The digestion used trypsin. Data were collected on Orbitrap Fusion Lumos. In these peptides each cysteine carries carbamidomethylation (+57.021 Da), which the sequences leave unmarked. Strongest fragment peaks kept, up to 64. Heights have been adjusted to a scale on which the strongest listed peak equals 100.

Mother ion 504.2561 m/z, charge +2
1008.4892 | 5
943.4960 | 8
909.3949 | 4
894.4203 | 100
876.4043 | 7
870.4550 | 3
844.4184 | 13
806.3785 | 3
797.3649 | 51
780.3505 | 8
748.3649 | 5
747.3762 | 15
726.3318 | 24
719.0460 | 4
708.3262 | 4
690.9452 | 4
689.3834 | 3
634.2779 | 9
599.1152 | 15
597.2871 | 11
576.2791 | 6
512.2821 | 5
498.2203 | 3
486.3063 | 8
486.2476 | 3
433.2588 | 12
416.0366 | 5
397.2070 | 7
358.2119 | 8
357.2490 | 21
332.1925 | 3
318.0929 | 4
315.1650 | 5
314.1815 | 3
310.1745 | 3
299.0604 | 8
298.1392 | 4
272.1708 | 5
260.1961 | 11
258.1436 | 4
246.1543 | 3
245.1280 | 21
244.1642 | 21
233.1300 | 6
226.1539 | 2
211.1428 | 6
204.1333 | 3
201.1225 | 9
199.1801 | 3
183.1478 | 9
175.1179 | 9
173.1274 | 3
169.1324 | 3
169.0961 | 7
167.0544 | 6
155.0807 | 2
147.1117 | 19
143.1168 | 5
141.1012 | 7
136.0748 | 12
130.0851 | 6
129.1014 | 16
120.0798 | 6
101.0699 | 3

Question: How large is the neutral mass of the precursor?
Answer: 1006.498 Da, the result of (m/z minus 1.00728) times 2.

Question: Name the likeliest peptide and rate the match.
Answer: LPAEAESYK [very strong]

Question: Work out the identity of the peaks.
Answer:
y1-H2O: 129.10
y1-NH3: 130.09
immonium Y: 136.07
internal PA-CO: 141.10
y1: 147.11
internal PA: 169.10
a2: 183.15
b2: 211.14
internal PAE: 298.14
y2: 310.17
y3: 397.21
internal PAEAE: 498.22
y5: 597.29
y6-H2O: 708.33
y6: 726.33
y7-NH3: 780.35
y7: 797.36
y8-H2O: 876.40
y8: 894.42